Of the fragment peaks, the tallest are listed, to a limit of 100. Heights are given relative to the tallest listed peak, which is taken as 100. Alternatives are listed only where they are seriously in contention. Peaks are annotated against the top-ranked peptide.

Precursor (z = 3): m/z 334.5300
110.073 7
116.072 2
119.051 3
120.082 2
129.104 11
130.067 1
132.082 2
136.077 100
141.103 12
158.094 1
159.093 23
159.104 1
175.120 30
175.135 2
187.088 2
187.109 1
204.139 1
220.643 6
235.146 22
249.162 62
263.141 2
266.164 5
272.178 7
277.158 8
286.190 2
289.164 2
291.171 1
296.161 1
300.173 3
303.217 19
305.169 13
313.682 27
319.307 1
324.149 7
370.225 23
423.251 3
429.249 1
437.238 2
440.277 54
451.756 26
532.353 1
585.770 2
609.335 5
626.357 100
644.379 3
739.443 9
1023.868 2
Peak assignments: 175.120: y1 | 303.217: y2 | 440.277: y3 | 220.643: y3^2+ | 626.357: y4 | 313.682: y4^2+ | 739.443: y5 | 370.225: y5^2+ | 451.756: y6^2+ | 263.141: b2 | 158.094: y1-NH3 | 286.190: y2-NH3 | 423.251: y3-NH3 | 609.335: y4-NH3 | 305.169: y4-NH3^2+ | 235.146: a2 | 249.162: internal YI-CO | 266.164: internal HK | 272.178: internal IW-CO | 277.158: internal YI | 300.173: internal IW | 324.149: internal WH | 110.073: imm H | 136.077: imm Y | 159.093: imm W
Best match: VYIWHKR (prob. 99%)
Modifications: none
Theoretical neutral mass: 1000.5607 Da
Protein: WD repeat-containing protein 26 (WDR26, Q9H7D7)
Species: Homo sapiens
Stretches of unproven order: none

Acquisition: The sample is from Homo sapiens. The peptides come from proteins digested with trypsin. For these spectra the fragmentation method was HCD.